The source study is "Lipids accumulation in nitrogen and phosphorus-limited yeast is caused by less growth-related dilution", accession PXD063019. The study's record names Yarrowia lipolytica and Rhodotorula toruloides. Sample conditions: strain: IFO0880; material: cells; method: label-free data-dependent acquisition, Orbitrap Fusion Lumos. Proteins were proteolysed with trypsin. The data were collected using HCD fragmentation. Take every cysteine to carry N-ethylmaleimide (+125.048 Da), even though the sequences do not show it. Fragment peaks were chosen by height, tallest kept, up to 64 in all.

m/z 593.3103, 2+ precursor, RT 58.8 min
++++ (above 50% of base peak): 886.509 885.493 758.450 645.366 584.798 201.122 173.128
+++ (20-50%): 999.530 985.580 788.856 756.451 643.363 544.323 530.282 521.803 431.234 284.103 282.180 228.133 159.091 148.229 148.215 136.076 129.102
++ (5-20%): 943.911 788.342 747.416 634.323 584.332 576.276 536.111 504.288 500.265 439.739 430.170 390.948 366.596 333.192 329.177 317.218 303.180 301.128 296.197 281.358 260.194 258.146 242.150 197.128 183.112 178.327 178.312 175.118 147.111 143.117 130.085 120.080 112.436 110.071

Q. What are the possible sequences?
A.
#1 WNELLAHFR	very strong

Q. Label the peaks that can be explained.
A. 110.071 imm. H, 120.080 imm. F, 159.091 imm. W, 175.118 y1, 284.103 b2-NH3, 301.128 b2, 430.170 b3, 500.265 y8²⁺, 530.282 y4, 584.798 prec-NH3²⁺, 643.363 y5, 756.451 y6, 885.493 y7, 999.530 y8